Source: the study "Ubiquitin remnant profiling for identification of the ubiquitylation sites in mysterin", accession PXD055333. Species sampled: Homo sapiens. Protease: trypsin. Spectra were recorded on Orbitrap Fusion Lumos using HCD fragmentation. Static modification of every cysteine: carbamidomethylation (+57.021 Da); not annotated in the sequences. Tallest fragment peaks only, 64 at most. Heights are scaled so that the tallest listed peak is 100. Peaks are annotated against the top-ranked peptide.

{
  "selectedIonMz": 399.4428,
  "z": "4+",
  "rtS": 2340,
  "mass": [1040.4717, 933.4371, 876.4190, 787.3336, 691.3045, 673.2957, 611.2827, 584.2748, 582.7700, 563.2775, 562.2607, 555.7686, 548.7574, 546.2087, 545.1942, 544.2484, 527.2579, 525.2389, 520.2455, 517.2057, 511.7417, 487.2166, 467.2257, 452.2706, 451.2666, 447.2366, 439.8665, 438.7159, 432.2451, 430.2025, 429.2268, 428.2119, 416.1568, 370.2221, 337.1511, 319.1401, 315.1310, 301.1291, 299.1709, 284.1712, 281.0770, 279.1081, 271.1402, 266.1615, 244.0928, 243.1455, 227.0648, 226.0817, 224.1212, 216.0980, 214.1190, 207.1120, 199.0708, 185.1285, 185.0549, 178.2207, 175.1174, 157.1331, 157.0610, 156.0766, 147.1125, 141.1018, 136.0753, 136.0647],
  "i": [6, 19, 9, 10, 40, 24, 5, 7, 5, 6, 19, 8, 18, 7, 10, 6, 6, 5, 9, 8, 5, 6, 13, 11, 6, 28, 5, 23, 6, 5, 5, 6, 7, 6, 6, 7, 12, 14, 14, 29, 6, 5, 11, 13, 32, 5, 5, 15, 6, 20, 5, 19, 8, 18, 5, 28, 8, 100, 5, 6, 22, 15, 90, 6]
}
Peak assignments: [(157.13, "a_2"), (136.08, "imm. Y"), (691.30, "y_5"), (244.09, "int. NE"), (284.17, "y_2"), (447.24, "y_3"), (673.30, "y_5-H2O"), (147.11, "y_1"), (216.10, "int. NE-CO"), (933.44, "y_6"), (562.26, "y_4"), (548.76, "y_7^2"), (185.13, "b_2"), (226.08, "int. NE-H2O"), (301.13, "int. YH"), (299.17, "b_3"), (467.23, "y_6^2"), (266.16, "y_2-H2O"), (315.13, "int. NEA"), (416.16, "int. DYH"), (584.27, "y_8^2"), (337.15, "y_5-H2O^2"), (428.21, "b_4"), (224.12, "y_3^2"), (487.22, "int. K[GG]ED"), (544.25, "y_4-H2O"), (430.20, "y_3-NH3"), (429.23, "y_3-H2O")]
Putative IDs:
- AINEAYK[GG]EDYHK: confident, 99%
Modifications: a diglycine remnant of ubiquitin on K7; Intensity explained: 66%; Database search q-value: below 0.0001; Protein's organism: Homo sapiens; Measured neutral mass: 1593.742 Da; Residues whose order the peaks leave open: A1-I2